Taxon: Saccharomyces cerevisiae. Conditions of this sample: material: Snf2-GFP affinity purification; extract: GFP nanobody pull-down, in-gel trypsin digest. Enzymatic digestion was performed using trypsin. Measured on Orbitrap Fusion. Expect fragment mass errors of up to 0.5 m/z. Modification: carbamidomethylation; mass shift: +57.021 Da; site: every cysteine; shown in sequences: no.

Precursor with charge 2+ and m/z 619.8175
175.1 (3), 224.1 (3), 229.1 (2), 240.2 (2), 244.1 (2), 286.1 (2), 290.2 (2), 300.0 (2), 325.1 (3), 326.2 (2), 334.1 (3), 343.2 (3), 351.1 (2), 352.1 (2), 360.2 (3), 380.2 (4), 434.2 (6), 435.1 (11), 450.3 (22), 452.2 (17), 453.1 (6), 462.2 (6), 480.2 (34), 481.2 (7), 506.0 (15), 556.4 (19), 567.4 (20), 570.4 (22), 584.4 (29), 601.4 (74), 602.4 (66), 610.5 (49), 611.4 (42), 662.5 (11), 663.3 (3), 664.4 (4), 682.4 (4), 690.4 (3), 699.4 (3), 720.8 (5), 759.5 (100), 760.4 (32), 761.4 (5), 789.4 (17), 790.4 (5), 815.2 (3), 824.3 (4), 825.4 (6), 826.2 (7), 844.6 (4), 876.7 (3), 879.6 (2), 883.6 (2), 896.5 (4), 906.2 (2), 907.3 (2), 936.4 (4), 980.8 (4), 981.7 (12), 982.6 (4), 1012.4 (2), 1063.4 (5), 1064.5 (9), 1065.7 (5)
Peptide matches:
1. S[+27.9949]INHPPDFKR: 0.55
2. [+27.9949]-SINHPPDFKR: 0.30
Too few site-determining ions to place the modification firmly.
Source protein: Transcription regulatory protein SNF2 (SNF2, P22082) | Protein positions: 283-292
Marked peaks under the best match: {"175.1": "y1", "450.3": "y3", "662.5": "y5", "759.5": "y6", "380.2": "y6²⁺", "896.5": "y7", "506.0": "y8²⁺", "229.1": "b2", "343.2": "b3", "480.2": "b4", "789.4": "b7", "936.4": "b8", "1064.5": "b9", "325.1": "b3-H2O", "462.2": "b4-H2O", "452.2": "a4", "610.5": "precursor-H2O²⁺", "481.2": "b4 13C", "760.4": "y6 13C", "790.4": "b7 13C", "1065.7": "b9 13C"}